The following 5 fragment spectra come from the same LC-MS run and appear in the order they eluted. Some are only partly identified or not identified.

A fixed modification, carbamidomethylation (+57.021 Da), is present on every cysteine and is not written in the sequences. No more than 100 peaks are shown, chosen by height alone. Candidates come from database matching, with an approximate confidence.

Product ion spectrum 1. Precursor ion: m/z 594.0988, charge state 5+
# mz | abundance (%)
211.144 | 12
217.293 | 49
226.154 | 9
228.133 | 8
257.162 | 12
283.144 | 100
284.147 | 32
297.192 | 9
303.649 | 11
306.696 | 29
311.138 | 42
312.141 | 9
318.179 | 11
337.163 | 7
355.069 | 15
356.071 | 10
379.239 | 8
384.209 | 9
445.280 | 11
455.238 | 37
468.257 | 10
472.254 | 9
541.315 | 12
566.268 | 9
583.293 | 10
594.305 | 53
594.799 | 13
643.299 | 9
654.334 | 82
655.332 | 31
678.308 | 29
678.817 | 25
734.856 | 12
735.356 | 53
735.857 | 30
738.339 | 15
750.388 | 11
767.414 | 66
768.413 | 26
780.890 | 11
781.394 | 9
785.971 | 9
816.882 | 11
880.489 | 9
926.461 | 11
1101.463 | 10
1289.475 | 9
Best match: PKAPFVGTGMEYQAAHDSGAAIIAQHNGK
Reliability: fairly high
Species: Streptococcus mutans
Fragment ions:
654.334: y(6)
767.414: y(7)
455.238: y(4)
655.332: y(6) isotope
768.413: y(7) isotope
541.315: b(5)
750.388: y(7)-NH3
780.890: y(16)^2+
318.179: y(3)
926.461: y(18)^2+
583.293: y(5)
226.154: b(2)
566.268: y(5)-NH3
297.192: b(3)
384.209: y(7)^2+
880.489: y(8)
781.394: y(16)^2+ isotope
337.163: int AQH

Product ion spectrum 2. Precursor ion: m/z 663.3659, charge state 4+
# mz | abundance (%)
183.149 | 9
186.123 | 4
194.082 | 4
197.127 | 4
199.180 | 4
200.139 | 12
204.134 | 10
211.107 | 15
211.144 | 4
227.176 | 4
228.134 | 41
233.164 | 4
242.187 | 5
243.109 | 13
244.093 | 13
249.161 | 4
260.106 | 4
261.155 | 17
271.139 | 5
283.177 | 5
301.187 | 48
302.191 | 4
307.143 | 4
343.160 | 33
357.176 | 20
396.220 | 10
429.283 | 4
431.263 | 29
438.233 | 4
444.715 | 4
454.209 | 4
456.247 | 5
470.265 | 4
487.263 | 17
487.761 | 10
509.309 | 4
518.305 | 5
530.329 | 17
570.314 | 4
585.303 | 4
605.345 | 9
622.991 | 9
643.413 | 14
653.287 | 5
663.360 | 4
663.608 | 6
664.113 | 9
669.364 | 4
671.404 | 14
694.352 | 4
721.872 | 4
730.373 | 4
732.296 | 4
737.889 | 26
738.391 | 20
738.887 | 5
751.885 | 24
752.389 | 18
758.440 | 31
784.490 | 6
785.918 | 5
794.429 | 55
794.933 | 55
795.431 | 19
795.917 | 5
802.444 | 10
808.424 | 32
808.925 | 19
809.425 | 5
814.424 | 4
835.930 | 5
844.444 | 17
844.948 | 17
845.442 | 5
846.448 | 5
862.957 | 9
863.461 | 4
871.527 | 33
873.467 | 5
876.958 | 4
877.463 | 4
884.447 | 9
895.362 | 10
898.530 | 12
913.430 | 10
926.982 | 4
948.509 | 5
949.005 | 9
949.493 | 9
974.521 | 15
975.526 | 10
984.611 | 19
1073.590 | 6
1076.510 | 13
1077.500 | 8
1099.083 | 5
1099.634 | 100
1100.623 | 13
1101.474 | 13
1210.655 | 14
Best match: unknown

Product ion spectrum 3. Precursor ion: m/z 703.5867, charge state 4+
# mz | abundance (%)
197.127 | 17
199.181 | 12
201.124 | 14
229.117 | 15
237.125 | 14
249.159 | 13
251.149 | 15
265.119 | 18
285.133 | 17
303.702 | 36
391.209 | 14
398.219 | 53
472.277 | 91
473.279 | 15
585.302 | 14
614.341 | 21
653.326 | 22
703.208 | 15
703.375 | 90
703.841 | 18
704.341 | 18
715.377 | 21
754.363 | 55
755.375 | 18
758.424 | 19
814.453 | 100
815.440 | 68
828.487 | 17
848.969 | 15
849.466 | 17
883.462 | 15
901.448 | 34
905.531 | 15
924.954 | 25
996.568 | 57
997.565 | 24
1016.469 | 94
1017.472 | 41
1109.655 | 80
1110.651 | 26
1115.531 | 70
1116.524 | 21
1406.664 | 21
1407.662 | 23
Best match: N[+0.9840]GETYIFHLIDTPGHVDFTYEVSR
Reliability: medium
Alternative assignments: NGETYIFHLIDTPGHVDFTYEVSR selected as M+1 (very low)
The 1 Da shift has two readings: isotope or deamidation.
Species: Streptococcus mutans
Fragment ions for the first candidate:
1016.469: y(8)
1115.531: y(9)
754.363: y(6)
398.219: int IFH
1017.472: y(8) isotope
901.448: y(7)
924.954: y(16)^2+
1407.662: y(12) isotope
653.326: y(5)
1406.664: y(12)
237.125: y(4)-NH3^2+
391.209: int PGHV

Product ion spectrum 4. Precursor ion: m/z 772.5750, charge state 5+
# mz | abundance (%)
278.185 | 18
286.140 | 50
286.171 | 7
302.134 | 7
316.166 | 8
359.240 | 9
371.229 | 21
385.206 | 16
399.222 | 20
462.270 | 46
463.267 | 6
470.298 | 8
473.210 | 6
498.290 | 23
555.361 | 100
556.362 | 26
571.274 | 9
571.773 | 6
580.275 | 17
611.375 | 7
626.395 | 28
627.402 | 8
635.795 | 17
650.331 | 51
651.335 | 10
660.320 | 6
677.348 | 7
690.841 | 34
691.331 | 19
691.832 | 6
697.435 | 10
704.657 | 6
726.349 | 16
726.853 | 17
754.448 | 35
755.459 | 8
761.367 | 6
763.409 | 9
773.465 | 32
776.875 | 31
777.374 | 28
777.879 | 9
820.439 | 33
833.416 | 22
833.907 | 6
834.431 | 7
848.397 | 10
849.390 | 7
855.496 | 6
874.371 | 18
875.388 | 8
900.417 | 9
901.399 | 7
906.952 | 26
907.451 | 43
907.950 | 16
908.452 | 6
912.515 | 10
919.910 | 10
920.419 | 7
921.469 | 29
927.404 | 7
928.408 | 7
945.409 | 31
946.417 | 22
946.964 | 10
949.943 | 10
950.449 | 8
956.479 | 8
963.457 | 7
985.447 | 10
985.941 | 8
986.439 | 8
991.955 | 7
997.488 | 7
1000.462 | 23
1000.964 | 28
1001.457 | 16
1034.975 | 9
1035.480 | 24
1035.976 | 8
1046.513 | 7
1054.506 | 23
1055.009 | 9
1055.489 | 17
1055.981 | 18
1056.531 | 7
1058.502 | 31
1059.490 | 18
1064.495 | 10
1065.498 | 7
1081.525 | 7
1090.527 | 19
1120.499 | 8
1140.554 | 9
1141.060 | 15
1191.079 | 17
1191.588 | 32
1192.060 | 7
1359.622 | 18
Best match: no confident match

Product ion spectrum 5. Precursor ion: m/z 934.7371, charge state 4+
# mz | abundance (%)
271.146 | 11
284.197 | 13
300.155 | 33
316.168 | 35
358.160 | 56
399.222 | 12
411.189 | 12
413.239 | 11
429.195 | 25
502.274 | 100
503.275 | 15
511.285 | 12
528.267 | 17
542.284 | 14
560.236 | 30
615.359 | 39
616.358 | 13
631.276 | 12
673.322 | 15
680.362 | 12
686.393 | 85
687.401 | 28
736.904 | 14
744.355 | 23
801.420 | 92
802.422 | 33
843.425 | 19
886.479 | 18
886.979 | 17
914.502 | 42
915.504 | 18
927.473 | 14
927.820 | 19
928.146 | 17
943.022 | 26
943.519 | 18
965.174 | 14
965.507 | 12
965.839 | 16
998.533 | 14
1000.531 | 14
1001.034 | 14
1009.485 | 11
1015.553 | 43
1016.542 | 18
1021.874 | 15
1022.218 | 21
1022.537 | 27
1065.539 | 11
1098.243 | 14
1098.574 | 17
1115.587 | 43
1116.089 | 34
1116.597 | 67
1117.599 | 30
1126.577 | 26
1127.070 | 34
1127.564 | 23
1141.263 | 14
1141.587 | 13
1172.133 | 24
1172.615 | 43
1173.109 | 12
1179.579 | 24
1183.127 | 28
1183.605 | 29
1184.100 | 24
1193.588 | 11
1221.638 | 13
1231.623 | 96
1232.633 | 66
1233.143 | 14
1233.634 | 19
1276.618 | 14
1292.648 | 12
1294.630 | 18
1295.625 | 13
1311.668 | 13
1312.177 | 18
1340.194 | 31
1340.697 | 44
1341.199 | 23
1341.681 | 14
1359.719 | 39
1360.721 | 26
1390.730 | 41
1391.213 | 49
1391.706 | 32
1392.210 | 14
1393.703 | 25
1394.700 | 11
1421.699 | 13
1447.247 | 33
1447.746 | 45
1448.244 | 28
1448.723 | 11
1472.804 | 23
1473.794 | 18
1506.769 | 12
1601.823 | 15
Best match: none found

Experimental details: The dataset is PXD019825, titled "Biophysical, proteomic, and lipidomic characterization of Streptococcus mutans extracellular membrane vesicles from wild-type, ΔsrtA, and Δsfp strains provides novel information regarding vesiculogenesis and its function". The sample was obtained from Streptococcus mutans serotype C. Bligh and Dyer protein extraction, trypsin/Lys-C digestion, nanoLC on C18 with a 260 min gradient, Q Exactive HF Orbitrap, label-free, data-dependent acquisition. Conditions of this sample: material: cytoplasmic membrane; medium: Terleckyj defined medium; genotype: srtA deletion. Cleavage enzyme: trypsin. The data come from Q Exactive HF.